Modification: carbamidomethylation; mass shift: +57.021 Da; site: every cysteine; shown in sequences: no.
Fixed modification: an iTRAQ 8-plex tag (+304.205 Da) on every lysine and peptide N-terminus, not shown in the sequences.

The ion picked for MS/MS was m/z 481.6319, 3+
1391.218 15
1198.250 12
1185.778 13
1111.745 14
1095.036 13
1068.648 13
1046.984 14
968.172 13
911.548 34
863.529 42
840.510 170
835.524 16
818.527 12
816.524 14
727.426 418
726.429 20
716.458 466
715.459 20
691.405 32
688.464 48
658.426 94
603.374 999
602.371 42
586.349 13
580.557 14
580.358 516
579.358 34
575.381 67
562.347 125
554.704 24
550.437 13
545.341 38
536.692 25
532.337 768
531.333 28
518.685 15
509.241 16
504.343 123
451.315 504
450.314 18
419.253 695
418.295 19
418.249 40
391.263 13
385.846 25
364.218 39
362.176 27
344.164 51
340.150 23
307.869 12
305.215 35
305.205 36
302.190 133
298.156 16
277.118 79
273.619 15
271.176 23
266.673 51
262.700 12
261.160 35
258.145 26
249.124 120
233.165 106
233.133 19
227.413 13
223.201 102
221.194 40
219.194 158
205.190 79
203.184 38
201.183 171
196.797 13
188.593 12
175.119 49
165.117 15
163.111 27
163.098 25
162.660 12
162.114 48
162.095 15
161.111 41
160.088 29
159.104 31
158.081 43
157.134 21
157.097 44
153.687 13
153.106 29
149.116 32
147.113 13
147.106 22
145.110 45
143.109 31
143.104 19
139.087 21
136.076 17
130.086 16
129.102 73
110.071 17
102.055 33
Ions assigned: 102.06 imm. E; 233.17 int. LF-CO; 249.12 int. FE-CO; 261.16 int. LF; 277.12 int. FE; 305.22 intact tag; 364.22 y3++; 391.26 a1; 419.25 b1; 451.32 y1; 504.34 a2; 532.34 b2; 562.35 y2-H2O; 575.38 a3; 580.36 y2; 586.35 b3-NH3; 603.37 b3; 688.46 a4; 716.46 b4; 727.43 y3; 835.52 a5; 840.51 y4; 863.53 b5; 911.55 y5
Best candidate: NIALFEK
Confidence in the match: 99%
Lower-ranked matches: none
PTMs: only the fixed ones
Bond coverage: 6 of 6
Precursor neutral mass: 1441.874 Da

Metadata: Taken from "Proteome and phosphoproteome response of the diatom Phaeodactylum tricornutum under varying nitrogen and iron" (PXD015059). The specimen is from Phaeodactylum tricornutum. Conditions of this sample: material: cells; fraction: fraction 4. Mass spectrometer: LTQ Orbitrap Velos.